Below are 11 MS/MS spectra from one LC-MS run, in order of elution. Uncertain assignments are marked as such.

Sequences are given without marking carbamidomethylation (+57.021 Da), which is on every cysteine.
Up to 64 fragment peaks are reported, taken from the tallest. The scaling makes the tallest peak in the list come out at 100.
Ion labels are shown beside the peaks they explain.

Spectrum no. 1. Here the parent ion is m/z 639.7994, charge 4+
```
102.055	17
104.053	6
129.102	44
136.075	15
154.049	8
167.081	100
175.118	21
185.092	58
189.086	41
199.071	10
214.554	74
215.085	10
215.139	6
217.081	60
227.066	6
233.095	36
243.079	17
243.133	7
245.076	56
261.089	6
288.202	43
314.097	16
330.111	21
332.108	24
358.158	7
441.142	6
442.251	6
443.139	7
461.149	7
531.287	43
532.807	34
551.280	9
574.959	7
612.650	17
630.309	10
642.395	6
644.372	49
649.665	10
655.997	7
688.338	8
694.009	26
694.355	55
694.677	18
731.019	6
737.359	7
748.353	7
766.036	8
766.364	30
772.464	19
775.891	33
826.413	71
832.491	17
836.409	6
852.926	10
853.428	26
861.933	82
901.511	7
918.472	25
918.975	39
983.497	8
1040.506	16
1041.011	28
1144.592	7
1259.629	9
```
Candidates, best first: unassigned
Measured neutral mass: 2555.168 Da

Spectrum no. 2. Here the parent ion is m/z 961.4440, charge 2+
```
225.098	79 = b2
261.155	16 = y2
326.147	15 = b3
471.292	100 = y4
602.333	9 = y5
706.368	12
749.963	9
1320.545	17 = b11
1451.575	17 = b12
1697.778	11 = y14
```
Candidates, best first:
  SHTESYQVCS[Formyl]LMPINK (20%)
  SHTES[Formyl]YQVCSLMPINK (20%)
Measured neutral mass: 1920.873 Da

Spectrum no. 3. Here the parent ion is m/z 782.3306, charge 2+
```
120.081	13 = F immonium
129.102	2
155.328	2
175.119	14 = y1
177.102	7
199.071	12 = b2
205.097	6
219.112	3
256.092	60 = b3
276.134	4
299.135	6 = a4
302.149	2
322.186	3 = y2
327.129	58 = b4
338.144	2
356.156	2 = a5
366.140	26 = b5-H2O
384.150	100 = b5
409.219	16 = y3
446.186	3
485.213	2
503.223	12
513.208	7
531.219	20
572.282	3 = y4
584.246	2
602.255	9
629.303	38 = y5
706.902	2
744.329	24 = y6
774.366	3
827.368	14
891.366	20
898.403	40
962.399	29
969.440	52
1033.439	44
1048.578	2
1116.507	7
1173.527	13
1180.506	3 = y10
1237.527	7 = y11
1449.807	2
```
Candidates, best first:
  TN[Ammonia-loss]GAGYAAMDGYSFR (75%)
Measured neutral mass: 1562.647 Da

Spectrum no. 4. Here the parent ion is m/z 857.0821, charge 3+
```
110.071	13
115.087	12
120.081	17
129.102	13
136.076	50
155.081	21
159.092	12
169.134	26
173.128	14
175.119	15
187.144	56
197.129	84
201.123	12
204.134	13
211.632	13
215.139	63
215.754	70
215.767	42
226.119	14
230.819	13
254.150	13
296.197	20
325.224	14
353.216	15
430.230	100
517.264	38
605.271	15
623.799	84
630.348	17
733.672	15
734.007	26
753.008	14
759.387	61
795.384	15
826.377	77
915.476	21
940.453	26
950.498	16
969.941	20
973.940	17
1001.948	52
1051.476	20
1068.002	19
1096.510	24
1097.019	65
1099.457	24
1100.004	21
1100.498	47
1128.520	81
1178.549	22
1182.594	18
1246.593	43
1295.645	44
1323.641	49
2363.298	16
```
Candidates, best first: unknown
Measured neutral mass: 2568.224 Da

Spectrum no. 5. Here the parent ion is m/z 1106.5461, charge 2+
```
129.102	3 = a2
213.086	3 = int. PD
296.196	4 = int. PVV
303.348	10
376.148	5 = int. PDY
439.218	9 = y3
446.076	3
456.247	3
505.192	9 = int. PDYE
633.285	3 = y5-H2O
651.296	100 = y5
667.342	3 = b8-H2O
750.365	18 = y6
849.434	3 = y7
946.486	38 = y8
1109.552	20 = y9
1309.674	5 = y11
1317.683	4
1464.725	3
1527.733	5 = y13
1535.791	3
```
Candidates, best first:
  GVLN[Deamidated]GTAAAM[Oxidation]TVYPVVPDYEK (90%)
Measured neutral mass: 2211.078 Da

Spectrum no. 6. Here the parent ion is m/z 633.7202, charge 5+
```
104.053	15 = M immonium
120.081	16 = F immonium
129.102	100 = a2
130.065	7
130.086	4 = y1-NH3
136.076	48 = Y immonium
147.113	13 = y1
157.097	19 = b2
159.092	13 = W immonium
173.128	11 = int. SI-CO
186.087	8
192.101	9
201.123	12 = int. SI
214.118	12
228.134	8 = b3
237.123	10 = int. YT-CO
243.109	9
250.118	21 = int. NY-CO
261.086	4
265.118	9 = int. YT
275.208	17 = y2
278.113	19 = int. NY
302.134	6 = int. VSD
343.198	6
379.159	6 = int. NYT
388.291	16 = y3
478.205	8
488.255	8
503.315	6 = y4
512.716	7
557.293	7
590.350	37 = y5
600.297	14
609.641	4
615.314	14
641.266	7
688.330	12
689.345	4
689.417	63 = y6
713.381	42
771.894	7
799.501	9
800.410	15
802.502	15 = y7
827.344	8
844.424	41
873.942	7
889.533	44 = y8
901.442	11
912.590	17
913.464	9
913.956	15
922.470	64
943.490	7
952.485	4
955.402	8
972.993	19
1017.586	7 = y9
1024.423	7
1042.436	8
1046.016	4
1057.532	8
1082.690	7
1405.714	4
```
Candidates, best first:
  GVAEEDIMINYTPFGHADWQSIVSDIKK at M+1 (85%)
  GVAEEDIMIN[Deamidated]YTPFGHADWQSIVSDIKK (5%)
Measured neutral mass: 3163.565 Da (M+1 peak)

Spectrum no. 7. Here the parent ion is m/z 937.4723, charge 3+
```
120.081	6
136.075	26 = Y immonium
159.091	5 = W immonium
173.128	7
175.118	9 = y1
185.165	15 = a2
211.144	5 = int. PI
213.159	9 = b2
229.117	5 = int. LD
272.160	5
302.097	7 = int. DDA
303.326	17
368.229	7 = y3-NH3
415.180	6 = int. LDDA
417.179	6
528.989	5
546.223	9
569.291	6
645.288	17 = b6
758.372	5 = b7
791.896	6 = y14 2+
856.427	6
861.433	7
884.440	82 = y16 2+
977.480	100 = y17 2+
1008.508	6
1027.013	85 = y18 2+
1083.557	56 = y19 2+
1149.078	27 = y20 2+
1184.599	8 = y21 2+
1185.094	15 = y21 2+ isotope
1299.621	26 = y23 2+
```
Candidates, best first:
  VLDDAMIVWGQN[Ammonia-loss]GEALRPEQGYPIR (20%)
  VLDDAMIVWGQNGEALRPEQ[Ammonia-loss]GYPIR (10%)
Measured neutral mass: 2809.395 Da

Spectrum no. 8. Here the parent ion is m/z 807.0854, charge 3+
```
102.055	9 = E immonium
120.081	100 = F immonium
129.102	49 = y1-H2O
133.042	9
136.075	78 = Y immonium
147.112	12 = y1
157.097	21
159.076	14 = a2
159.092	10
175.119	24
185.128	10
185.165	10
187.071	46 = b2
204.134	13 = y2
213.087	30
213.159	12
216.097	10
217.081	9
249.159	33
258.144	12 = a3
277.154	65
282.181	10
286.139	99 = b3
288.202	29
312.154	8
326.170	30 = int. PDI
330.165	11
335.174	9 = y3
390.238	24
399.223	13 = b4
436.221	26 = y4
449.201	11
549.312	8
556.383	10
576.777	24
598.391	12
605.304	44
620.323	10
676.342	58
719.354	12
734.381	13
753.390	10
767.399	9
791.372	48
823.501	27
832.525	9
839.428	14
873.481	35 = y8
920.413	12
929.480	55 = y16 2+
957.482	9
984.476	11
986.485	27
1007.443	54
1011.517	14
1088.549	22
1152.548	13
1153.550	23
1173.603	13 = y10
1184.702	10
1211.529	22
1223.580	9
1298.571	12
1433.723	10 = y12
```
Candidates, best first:
  GEVIYPDIVM[Oxidation]IFH[Oxidation]PQVITMGK (70%)
Measured neutral mass: 2418.234 Da

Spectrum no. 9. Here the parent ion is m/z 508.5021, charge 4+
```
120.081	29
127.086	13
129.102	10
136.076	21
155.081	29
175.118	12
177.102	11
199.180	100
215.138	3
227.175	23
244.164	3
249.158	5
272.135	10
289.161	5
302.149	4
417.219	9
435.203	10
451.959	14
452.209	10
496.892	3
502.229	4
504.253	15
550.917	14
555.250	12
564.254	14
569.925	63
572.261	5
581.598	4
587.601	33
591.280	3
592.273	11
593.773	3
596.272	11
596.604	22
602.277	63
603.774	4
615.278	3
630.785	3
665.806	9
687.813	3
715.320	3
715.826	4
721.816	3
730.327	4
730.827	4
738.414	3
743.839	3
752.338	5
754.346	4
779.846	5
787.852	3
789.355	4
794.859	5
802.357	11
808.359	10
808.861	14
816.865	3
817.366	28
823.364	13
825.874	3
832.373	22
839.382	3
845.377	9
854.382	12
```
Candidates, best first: unassigned
Measured neutral mass: 2029.979 Da

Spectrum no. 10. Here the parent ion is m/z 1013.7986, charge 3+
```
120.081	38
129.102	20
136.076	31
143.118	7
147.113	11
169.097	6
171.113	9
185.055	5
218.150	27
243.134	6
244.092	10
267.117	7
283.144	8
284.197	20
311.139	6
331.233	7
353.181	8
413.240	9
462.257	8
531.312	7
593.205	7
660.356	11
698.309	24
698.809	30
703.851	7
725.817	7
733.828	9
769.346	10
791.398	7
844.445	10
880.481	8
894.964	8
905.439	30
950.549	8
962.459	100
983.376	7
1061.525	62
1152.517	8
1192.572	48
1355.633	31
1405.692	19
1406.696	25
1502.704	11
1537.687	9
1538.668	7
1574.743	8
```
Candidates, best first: no reliable match
Measured neutral mass: 3038.374 Da

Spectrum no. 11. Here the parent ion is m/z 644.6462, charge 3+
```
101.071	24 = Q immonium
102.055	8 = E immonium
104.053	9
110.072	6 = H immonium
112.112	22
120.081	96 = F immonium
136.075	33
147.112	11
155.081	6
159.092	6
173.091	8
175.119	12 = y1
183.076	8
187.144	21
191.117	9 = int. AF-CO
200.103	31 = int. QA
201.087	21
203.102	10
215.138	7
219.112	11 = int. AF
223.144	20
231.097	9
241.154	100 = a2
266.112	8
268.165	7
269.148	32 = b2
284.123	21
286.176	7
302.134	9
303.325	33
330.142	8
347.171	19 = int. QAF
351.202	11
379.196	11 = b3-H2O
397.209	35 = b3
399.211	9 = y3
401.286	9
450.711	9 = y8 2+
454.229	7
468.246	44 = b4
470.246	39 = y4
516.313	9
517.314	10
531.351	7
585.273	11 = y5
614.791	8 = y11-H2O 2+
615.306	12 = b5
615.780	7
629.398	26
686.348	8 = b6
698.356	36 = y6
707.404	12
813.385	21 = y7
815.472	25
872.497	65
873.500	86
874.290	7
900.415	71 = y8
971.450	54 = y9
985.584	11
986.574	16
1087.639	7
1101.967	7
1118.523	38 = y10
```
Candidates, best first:
  [Delta:H(2)C(2)]-ELQAFAQFASDLDAHSR (90%)
Measured neutral mass: 1930.917 Da

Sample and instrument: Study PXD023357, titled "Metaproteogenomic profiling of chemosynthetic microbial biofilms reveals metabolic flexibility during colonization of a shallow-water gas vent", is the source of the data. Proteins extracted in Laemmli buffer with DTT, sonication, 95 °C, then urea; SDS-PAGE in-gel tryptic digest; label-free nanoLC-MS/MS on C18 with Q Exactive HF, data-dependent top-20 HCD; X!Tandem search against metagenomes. Experimental condition: organism: microbial mat metagenome (Epsilon- and Gammaproteobacteria); material: filamentous microbial biofilm; setting: shallow-water marine gas vent, about 3 m depth; extract: total protein, Laemmli buffer and urea, in-gel trypsin digest; method: label-free nanoLC-MS/MS, C18, Q Exactive HF, data-dependent acquisition. The peptides come from proteins digested with trypsin.